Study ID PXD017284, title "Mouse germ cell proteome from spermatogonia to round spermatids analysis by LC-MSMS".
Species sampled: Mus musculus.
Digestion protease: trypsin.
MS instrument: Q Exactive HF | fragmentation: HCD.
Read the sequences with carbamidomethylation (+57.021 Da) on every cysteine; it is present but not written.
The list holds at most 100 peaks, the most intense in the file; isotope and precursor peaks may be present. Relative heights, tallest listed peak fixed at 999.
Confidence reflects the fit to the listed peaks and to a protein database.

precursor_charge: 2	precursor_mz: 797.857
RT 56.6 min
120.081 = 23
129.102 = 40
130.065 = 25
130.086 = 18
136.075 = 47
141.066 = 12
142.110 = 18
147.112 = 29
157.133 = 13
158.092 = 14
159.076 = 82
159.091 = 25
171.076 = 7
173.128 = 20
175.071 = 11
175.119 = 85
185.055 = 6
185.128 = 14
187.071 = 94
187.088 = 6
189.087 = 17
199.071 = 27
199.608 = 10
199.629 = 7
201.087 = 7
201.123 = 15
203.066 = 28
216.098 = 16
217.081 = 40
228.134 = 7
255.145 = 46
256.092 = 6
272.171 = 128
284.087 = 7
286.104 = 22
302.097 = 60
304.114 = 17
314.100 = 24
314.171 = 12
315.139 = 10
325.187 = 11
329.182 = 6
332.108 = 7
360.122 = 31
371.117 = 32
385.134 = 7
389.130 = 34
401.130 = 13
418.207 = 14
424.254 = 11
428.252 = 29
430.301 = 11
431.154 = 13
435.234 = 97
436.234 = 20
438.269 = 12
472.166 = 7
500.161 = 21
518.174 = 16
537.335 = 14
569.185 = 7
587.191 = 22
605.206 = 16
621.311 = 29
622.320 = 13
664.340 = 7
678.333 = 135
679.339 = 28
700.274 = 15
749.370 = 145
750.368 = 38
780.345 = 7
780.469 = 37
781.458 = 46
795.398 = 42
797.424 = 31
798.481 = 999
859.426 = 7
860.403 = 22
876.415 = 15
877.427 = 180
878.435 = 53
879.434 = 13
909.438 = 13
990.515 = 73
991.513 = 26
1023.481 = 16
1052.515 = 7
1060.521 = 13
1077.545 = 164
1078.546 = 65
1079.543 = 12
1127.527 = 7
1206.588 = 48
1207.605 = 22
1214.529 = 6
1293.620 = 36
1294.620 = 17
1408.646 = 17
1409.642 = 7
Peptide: DADSESLQAGWYPR, almost certain, 99%
Mods: none | Chemical formula: C69H99N19O25 | Matched intensity: 57% | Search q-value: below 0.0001 | Source protein: 8-oxo-dGDP phosphatase NUDT18 (Nudt18, Q3U2V3) | Location: 134-147 | Stretches of unproven order: D1-A2
Annotated peaks:
877.427 y7
1077.545 y9
749.370 y6
678.333 y5
272.171 y2
435.234 y3
187.071 b2
175.119 y1
159.076 a2
990.515 y8
1078.546 y9 isotope
302.097 b3
878.435 y7 isotope
1206.588 y10
136.075 Y immonium
255.145 y2-NH3
217.081 internal SE
750.368 y6 isotope
1293.620 y11
389.130 b4
371.117 b4-H2O
621.311 y4
203.066 internal DS
679.339 y5 isotope
199.071 internal SE-H2O
991.513 y8 isotope
159.091 W immonium
314.100 internal DSE-H2O
860.403 y7-NH3
587.191 b6-H2O
286.104 internal SES-H2O
500.161 b5-H2O
436.234 y3 isotope
173.128 internal SL-CO
1294.620 y11 isotope
189.087 internal SE-CO
304.114 internal SES
1408.646 y12
518.174 b5
605.206 b6
201.123 internal SL
700.274 b7-H2O
158.092 y1-NH3
418.207 y3-NH3
1060.521 y9-NH3
879.434 y7 2nd isotope
622.320 y4 isotope
1079.543 y9 2nd isotope
175.071 internal DS-CO
1409.642 y12 isotope
332.108 internal DSE
284.087 b3-H2O
329.182 internal SLQ
185.055 internal DS-H2O